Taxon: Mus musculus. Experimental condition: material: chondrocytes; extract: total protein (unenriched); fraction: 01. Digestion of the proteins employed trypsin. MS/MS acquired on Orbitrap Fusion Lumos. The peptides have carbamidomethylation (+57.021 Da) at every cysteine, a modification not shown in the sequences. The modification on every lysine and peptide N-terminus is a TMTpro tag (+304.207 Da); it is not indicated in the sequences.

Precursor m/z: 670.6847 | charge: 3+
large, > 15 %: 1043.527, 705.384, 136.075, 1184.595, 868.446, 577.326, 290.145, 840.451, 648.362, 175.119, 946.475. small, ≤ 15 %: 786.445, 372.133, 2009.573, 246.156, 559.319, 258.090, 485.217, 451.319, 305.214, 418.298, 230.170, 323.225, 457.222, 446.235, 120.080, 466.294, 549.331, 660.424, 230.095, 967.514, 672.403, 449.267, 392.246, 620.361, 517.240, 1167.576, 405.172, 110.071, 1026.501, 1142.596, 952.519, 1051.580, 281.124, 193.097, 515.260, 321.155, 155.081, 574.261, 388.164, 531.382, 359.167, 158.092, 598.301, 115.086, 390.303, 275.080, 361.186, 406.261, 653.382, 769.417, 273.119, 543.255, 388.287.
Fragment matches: immonium Y = 136.075 | y1-NH3 = 158.092 | y1 = 175.119 | internal-PC-CO = 230.095 | y2 = 246.156 | internal-PC = 258.090 | internal-CN = 275.080 | tag ion = 305.214 | internal-PCN = 372.133 | internal-CNI = 388.164 | b1 = 392.246 | y4 = 446.235 | b2 = 449.267 | internal-PCNI = 485.217 | a3 = 549.331 | y5 = 559.319 | b3 = 577.326 | internal-PCNIL = 598.301 | b4 = 648.362 | y6 = 672.403 | b5 = 705.384 | y7-NH3 = 769.417 | y7 = 786.445 | a6 = 840.451 | b6 = 868.446 | y8 = 946.475 | b7 = 967.514 | y9-NH3 = 1026.501 | y9 = 1043.527 | y10 = 1142.596
Candidate peptides:
1. SGQAGYVPCNILAEAR | confident
PTMs: only the fixed ones; Formula: C80[13C]7H141N23[15N]2O27S; Precursor mass error: -0.1 ppm; Intensity explained: 71%; From protein: Epidermal growth factor receptor kinase substrate 8-like protein 2 (Eps8l2, Q99K30); Protein positions: 538-553; Protein's organism: Mus musculus; Neutral mass: 2009.032 Da; Residues the ladder does not order: A13-E14